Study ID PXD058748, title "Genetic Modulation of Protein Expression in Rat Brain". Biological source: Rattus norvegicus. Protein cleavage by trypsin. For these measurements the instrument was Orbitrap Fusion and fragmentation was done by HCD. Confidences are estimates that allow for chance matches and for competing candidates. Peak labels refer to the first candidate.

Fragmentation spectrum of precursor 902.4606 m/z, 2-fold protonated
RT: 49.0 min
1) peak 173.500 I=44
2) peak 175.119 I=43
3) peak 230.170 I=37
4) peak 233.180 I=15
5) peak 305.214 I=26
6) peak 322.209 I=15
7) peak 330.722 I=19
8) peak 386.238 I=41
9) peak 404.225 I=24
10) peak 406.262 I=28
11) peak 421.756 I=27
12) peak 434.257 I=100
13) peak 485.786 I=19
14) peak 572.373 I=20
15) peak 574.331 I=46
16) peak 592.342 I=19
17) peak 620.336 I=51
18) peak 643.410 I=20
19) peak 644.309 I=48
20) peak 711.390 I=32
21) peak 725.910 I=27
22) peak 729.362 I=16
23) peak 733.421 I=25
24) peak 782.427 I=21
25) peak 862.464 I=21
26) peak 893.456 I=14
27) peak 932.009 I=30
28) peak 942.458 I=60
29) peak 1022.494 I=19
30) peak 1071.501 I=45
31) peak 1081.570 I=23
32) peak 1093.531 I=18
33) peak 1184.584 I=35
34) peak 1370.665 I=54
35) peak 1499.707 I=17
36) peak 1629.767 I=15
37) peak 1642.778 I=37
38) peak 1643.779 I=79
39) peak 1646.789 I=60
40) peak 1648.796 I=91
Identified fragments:
175.12	y(1) +R
404.23	y(4) +GAT
574.33	y(6) +GI
711.39	y(7) +H
782.43	y(8) +A
942.46	y(9) +C(+57.02)
1071.50	y(10) +E
1184.58	y(11) +I
1370.67	y(12) +W
434.26	b(1) +(+304.21)-E
620.34	b(2) +W
733.42	b(3) +I
862.46	b(4) +E
1022.49	b(5) +C(+57.02)
1093.53	b(6) +A
644.31	b(8)^2 +HG
729.36	b(10)^2 +IG
406.26	a(1)
592.34	a(2)
893.46	p-H2O^2
305.21	whole tag
Call: (+304.21)-EWIEC(+57.02)AHGIGATR
Posterior probability: 0.99
Alternatives: none close
Monoisotopic mass: 1802.9058 Da; Intensity explained: 54%; Precursor neutral mass: 1802.907 Da